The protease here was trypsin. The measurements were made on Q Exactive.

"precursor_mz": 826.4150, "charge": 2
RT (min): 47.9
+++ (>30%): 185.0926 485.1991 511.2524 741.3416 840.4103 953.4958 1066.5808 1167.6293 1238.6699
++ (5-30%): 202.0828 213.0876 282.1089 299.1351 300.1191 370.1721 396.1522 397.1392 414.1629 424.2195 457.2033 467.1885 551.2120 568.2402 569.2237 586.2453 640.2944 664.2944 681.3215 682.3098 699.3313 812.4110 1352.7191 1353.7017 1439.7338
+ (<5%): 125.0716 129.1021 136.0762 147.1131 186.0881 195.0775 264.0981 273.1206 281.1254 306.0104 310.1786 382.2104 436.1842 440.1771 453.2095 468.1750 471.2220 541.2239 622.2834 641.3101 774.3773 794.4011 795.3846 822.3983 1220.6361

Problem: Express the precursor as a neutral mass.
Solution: Applying (m/z − 1.00728) × 2 yields 1650.815 Da.

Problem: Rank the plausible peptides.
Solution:
* DPSNATLLVTESGGYK (prob. 0.99)

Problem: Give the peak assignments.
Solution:
129.1021,y1-H2O
136.0762,imm Y
147.1131,y1
185.0926,a2
186.0881,internal NA
195.0775,b2-H2O
202.0828,internal SN
213.0876,b2
273.1206,internal SNA
281.1254,internal PSN-H2O
282.1089,b3-H2O
299.1351,internal PSN
300.1191,b3
310.1786,y2
370.1721,internal PSNA
396.1522,b4-H2O
397.1392,b4-NH3
414.1629,b4
424.2195,y4
457.2033,a5
467.1885,b5-H2O
468.1750,b5-NH3
471.2220,internal PSNAT
485.1991,b5
511.2524,y5
568.2402,b6-H2O
569.2237,b6-NH3
586.2453,b6
622.2834,y6-H2O
640.2944,y6
681.3215,b7-H2O
682.3098,b7-NH3
699.3313,b7
741.3416,y7
794.4011,b8-H2O
795.3846,b8-NH3
812.4110,b8
822.3983,y8-H2O
840.4103,y8
953.4958,y9
1066.5808,y10
1167.6293,y11
1238.6699,y12
1352.7191,y13
1439.7338,y14

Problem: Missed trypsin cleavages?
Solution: Missed cleavages: none.

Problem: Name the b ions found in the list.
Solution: b2, b3, b4, b5, b6, b7 and b8.